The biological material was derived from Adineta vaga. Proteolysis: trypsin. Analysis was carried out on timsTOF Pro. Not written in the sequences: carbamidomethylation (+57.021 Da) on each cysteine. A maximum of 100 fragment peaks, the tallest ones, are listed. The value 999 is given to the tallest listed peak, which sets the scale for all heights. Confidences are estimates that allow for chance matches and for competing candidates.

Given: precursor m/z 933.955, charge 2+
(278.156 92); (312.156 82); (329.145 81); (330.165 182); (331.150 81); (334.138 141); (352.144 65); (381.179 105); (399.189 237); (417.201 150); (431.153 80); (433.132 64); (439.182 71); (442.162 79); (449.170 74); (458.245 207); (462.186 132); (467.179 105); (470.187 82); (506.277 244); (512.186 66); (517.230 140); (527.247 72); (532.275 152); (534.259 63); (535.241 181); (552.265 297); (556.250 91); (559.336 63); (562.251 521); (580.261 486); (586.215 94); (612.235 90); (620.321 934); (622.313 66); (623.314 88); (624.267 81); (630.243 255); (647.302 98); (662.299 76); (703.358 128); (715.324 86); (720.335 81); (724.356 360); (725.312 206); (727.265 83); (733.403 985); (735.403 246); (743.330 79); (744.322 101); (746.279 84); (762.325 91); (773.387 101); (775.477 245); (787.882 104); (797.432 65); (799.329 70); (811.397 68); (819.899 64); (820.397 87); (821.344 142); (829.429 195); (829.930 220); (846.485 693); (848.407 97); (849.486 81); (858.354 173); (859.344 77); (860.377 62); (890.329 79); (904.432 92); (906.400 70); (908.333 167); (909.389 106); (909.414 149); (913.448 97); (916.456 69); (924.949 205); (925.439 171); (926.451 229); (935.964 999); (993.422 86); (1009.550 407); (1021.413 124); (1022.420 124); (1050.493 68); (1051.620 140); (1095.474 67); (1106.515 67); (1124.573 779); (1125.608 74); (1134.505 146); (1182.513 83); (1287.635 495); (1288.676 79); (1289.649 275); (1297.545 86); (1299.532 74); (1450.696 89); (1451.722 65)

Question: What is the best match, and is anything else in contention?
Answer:
#1 VDTTYYDYLINMSLR - 99%

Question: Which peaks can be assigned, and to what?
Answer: 506.277 (y4), 620.321 (y5), 733.403 (y6), 846.485 (y7), 1009.550 (y8), 1124.573 (y9), 1287.635 (y10), 1450.696 (y11), 417.201 (b4), 580.261 (b5), 743.330 (b6), 858.354 (b7), 1021.413 (b8), 1134.505 (b9), 399.189 (b4-H2O), 562.251 (b5-H2O), 725.312 (b6-H2O), 552.265 (a5), 993.422 (a8), 924.949 (precursor-H2O++), 925.439 (precursor-NH3++), 442.162 (YYD internal), 1022.420 (b8 isotope)

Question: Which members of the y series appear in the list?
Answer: y4, y5, y6, y7, y8, y9, y10 and y11.

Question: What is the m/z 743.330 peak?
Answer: m/z 743.330 is labelled b6, which refers to the first 6 residues (VDTTYY), charge 1+.